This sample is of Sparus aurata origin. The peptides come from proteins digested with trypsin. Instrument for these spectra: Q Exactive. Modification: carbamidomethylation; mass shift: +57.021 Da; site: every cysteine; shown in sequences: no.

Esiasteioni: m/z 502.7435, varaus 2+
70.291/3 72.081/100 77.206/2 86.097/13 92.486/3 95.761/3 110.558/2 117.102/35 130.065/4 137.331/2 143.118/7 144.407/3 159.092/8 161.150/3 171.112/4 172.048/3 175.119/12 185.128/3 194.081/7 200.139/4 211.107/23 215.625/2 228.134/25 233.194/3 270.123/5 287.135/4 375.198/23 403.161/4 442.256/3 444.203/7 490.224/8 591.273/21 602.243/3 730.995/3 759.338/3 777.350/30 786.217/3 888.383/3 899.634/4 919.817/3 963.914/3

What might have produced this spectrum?
VQWTDAER
Posterior probability: 99%

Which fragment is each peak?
[(175.119, "y1+ +R"), (375.198, "y3+ +AE"), (490.224, "y4+ +D"), (591.273, "y5+ +T"), (777.350, "y6+ +W"), (228.134, "b2+ +VQ"), (287.135, "y2-NH3+"), (759.338, "y6-H2O+"), (888.383, "y7-NH3+"), (444.203, "y7-H2O++"), (211.107, "b2-NH3+"), (200.139, "a2+"), (403.161, "int WTD"), (72.081, "V immonium"), (159.092, "W immonium")]

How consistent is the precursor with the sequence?
Using the theoretical m/z of 502.7434, one obtains an error of +0.1 ppm.